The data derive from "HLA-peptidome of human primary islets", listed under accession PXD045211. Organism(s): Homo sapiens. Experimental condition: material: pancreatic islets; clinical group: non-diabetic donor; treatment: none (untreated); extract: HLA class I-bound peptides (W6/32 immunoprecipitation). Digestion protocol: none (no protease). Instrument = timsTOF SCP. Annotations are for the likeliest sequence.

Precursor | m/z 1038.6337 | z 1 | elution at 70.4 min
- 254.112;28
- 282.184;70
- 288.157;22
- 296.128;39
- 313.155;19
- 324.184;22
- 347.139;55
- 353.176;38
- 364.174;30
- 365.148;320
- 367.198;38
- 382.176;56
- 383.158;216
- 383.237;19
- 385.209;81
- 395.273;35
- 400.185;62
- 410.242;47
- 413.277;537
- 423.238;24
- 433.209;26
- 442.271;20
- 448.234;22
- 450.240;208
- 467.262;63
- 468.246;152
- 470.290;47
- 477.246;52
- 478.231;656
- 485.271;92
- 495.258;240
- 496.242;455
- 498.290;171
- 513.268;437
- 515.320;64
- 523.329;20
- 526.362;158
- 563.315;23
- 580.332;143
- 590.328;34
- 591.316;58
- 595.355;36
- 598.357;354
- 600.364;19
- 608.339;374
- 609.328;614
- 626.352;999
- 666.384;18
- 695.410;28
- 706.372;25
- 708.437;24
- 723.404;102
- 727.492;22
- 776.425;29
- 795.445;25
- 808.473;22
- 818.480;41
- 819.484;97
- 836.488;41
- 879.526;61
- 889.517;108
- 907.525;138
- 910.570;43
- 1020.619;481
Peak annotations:
  413.28 y4+
  526.36 y5+
  910.57 y9+
  313.16 b3+
  400.19 b4+
  513.27 b5+
  626.35 b6+
  723.40 b7+
  836.49 b8+
  907.53 b9+
  395.27 y4-H2O+
  495.26 b5-H2O+
  496.24 b5-NH3+
  608.34 b6-H2O+
  609.33 b6-NH3+
  706.37 b7-NH3+
  818.48 b8-H2O+
  889.52 b9-H2O+
  485.27 a5+
  598.36 a6+
  695.41 a7+
  879.53 a9+
  1020.62 prec-H2O+
  282.18 internal-PLA
  288.16 internal-SSL
  385.21 internal-PSSL
  498.29 internal-PSSLL
  595.36 internal-PSSLLP
Suggested sequence: QPSSLLPLAL
Confidence in the match: firm
Mods: none
Molecular formula: C48H83N11O14
Calculated monoisotopic mass: 1037.6121 Da
Share of listed intensity explained: 68%
Bonds covered: 8 of 9
Species: Homo sapiens